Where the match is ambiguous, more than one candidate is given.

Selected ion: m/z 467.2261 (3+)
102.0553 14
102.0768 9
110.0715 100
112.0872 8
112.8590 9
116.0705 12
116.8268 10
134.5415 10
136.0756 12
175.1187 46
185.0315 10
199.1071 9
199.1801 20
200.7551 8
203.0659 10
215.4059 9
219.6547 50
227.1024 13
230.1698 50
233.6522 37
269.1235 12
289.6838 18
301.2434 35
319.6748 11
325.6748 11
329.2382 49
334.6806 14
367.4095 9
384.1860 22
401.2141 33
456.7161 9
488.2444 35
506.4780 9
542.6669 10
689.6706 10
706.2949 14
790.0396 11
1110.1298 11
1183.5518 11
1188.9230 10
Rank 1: (+229.16)-VHSDEDSPER 0.98
Mods: a TMT 6/10/11-plex tag on the N-terminus
Formula: C54[13C]4H91N16[15N]O23
Theoretical neutral mass: 1398.6578 Da
Matched intensity: 63%
Precursor neutral mass: 1398.656 Da
Ions assigned:
- 175.12: y1 +R
- 401.21: y3 +PE
- 488.24: y4 +S
- 329.24: b1 +(+229.16)-V
- 233.65: b2++ +H
- 334.68: b4++ +SD
- 456.72: b6++ +ED
- 384.19: y3-NH3
- 325.67: b4-H2O++
- 301.24: a1
- 199.11: int(PE-CO)
- 203.07: int(SD)
- 227.10: int(PE)
- 102.06: immonium E
- 110.07: immonium H
- 112.09: immonium R-NH3
- 230.17: whole tag

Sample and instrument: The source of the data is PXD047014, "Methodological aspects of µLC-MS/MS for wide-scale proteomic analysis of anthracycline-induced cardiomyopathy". Species: Oryctolagus cuniculus. Conditions of this sample: strain: New Zealand White; material: left ventricular myocardium; tmt channels: daunorubicin-treated and saline control, 3 animals each. Enzyme used for proteolysis: trypsin. The spectra come from Q Exactive, and fragmentation was by HCD.